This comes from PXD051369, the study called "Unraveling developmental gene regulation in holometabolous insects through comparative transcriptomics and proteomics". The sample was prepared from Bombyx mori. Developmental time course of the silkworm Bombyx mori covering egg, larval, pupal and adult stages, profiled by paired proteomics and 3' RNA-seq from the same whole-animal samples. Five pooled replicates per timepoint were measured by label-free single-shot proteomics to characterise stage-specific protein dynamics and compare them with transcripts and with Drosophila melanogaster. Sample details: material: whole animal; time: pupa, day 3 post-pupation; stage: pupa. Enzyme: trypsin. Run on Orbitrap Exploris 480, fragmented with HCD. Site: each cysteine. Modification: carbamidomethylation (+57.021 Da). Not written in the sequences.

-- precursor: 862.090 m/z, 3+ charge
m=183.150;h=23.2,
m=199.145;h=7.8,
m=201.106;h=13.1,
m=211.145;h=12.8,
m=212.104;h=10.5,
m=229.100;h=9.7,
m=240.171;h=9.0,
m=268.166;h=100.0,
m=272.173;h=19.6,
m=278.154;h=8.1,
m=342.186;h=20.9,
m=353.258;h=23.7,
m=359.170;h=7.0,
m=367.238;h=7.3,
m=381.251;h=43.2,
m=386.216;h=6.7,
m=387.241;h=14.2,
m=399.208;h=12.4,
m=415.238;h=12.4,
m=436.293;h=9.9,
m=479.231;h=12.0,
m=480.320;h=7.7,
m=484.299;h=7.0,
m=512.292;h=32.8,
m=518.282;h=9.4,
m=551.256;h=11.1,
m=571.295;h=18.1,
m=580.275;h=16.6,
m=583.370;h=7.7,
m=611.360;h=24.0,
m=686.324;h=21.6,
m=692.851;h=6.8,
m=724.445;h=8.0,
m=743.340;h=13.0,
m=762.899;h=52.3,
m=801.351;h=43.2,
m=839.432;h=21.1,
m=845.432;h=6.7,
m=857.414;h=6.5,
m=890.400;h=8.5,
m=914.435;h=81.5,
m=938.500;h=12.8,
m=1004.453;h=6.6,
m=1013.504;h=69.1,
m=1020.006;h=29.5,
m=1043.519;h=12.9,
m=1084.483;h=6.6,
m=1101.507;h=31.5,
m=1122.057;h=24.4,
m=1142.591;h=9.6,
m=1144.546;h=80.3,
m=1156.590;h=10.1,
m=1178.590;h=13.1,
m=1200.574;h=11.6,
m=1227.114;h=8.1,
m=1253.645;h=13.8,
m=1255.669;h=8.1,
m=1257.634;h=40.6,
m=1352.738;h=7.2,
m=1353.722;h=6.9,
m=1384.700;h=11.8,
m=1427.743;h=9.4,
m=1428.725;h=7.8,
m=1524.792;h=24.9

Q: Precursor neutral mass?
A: The m/z less the proton mass (1.00728), all multiplied by 3, is 2583.248 Da.

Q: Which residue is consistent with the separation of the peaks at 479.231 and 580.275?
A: A gap of 101.044 fits threonine (T), residue mass 101.048.

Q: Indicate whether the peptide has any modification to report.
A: No, nothing to report.

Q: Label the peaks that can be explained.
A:
201.106	a2
229.100	b2
268.166	internal PLG
278.154	y2
342.186	b3
359.170	internal PNF
399.208	b4
415.238	internal PLGF
479.231	y4
512.292	internal PLGFP
551.256	y9^2
580.275	y5
692.851	b12^2
743.340	y6
839.432	b15-NH3^2
857.414	y14^2
890.400	y7
1004.453	y8
1020.006	y17^2
1084.483	y9-NH3
1101.507	y9
1122.057	y19^2
1156.590	b10
1178.590	y20^2
1200.574	y10
1227.114	y21^2
1384.700	b12

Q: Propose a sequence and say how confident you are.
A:
  MPLGFPLDREIDVPNFYTSNMK (confidence 99%)